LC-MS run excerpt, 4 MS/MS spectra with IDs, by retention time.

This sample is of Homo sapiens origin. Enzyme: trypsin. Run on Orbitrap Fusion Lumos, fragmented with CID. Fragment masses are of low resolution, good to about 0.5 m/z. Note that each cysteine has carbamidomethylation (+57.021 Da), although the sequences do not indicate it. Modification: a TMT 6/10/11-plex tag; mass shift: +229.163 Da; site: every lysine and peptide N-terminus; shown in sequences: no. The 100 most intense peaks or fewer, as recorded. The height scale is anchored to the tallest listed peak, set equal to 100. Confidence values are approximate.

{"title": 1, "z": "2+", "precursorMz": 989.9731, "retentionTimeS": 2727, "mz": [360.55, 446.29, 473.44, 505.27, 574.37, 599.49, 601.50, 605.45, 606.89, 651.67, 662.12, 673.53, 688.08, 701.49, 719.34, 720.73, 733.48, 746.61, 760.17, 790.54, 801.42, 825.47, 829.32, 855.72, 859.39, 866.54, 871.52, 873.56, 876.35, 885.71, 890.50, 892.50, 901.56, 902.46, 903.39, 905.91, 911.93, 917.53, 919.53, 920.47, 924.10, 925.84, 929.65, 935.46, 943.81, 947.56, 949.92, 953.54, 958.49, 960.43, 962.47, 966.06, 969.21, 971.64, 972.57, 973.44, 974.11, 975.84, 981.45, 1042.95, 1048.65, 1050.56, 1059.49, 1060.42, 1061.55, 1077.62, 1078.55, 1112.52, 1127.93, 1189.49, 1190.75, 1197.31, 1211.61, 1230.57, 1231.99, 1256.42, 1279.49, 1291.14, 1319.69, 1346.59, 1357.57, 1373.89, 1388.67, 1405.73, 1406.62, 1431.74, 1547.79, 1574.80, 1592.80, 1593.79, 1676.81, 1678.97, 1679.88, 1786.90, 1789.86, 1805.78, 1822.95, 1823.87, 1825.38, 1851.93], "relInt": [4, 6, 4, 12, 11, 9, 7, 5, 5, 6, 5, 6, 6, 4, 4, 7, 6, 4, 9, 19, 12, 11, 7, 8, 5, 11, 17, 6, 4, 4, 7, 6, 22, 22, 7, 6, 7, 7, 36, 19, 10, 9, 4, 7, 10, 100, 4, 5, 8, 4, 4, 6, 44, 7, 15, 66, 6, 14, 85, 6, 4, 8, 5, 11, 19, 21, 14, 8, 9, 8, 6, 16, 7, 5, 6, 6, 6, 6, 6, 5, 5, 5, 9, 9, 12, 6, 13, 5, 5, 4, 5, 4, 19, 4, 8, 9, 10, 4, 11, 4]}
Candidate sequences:
1. ASGESEEASPSLTAEER, probability 0.90
Fragment matches: 981.45 precursor-18^2, 919.53 b(7), 901.56 b(7)-18, 1077.62 b(9), 920.47 b(7) 13C, 790.54 b(6), 972.57 b(8)-18 or y(9)-17, 1078.55 b(9) 13C, 574.37 b(4), 1405.73 y(13), 1388.67 y(13)-17, 971.64 y(9)-18, 605.45 y(5), 1059.49 b(9)-18, 1574.80 y(15)-17, 1786.90 b(16)-18, 701.49 y(6)-17, 1678.97 y(16)

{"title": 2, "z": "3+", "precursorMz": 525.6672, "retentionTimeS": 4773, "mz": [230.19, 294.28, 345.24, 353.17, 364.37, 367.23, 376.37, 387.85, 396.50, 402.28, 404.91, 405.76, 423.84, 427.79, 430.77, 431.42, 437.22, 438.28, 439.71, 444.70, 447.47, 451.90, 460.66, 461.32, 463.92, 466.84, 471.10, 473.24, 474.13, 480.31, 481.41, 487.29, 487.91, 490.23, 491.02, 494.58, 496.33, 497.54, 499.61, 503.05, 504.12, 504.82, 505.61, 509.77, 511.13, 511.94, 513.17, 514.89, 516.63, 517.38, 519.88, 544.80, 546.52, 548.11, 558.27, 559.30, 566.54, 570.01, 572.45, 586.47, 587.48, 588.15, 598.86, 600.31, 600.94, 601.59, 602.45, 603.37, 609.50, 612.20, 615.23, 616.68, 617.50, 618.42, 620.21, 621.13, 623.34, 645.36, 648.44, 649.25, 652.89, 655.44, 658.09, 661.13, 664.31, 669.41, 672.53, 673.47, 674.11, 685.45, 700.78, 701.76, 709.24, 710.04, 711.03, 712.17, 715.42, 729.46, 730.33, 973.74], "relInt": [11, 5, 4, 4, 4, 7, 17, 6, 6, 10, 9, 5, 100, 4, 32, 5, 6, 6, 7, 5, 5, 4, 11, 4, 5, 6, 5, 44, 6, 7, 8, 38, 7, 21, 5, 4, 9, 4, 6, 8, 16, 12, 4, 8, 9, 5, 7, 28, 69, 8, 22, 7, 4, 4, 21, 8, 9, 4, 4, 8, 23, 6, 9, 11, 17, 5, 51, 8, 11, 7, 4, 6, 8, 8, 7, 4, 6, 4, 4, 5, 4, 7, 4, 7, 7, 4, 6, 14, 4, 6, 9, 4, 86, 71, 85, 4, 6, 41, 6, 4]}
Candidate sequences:
1. KLCIPEK, probability 0.90
Fragment matches: 602.45 y(3), 487.29 b(4)^2, 430.77 b(3)^2, 587.48 b(1), 519.88 precursor-18^3, 376.37 y(1), 600.31 b(6)^2, 700.78 b(2), 603.37 y(3) 13C, 715.42 y(4), 701.76 b(2) 13C, 973.74 b(4)

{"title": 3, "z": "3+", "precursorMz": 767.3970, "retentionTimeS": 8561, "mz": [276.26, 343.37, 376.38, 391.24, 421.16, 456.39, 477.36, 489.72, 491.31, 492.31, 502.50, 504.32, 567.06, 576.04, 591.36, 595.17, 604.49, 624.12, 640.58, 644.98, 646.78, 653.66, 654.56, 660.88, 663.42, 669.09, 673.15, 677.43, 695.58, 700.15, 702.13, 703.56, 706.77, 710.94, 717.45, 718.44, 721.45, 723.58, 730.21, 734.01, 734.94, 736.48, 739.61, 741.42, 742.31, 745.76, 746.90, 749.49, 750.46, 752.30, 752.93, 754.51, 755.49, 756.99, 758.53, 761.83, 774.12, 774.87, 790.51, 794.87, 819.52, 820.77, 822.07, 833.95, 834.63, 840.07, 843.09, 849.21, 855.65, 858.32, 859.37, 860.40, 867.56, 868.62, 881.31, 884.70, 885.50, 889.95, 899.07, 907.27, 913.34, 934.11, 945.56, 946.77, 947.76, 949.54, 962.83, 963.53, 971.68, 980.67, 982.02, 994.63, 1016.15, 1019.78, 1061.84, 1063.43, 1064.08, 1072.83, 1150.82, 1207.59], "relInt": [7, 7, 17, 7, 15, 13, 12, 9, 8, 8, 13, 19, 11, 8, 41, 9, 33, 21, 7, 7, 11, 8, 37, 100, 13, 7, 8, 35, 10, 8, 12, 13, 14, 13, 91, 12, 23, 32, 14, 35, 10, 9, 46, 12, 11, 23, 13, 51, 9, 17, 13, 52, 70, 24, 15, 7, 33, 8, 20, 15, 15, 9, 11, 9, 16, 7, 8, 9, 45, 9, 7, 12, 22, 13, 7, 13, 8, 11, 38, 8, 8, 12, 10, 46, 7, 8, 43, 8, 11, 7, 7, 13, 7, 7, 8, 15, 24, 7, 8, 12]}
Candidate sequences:
1. CWAATTTEGLLIYSLDTR, probability 0.99
Fragment matches: 660.88 b(10)^2, 717.45 b(11)^2, 754.51 y(6), 946.77 b(15)-18^2, 855.65 b(13)^2, 591.36 y(5), 899.07 b(14)^2, 604.49 b(9)^2, 774.12 b(12)^2, 867.56 y(7), 504.32 y(4), 819.52 b(5), 868.62 y(7) 13C, 1207.59 b(9), 741.42 y(13)^2, 1150.82 y(10) or b(8), 963.53 y(8)-17, 276.26 y(2), 640.58 y(11)^2, 391.24 y(3), 980.67 y(8)

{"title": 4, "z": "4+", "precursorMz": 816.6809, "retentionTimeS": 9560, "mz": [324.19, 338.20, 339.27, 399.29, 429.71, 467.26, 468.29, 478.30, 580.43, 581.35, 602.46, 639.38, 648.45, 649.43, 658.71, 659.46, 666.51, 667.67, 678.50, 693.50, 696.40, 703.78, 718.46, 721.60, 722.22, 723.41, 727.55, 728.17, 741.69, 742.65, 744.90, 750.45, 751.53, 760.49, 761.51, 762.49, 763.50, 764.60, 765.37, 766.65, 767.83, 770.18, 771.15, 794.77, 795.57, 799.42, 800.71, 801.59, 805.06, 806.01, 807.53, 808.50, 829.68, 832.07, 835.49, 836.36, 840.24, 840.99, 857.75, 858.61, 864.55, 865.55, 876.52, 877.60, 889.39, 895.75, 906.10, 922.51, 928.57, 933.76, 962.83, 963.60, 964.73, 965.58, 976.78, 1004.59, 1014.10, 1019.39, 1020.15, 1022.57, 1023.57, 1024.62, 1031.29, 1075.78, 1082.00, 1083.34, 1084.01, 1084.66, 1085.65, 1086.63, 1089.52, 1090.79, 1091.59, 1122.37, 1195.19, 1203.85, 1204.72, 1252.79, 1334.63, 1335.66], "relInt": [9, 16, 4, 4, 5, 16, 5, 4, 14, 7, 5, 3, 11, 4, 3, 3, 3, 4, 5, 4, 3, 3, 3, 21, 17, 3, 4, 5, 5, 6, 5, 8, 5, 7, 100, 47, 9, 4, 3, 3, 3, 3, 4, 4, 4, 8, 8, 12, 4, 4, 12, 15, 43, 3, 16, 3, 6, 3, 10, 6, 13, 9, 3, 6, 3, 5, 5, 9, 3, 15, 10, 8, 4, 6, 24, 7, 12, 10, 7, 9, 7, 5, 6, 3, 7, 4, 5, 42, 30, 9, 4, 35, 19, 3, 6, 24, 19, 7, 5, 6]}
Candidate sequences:
1. GTLFLPPEPGPFPGIVDMFGTGGGLLEYR, probability 0.99
Fragment matches: 761.51 b(5), 762.49 b(5) 13C, 1084.66 b(8), 1090.79 y(21)^2, 1085.65 b(8) 13C, 1203.85 y(23)^2, 338.20 y(2), 467.26 y(3), 580.43 y(4), 864.55 y(8), 807.53 y(7), 648.45 b(4), 1022.57 y(10), 865.55 y(8) 13C, 750.45 y(6), 581.35 y(4) 13C, 1023.57 y(10) 13C, 965.58 y(9), 468.29 y(3) 13C, 693.50 y(5), 649.43 b(4) 13C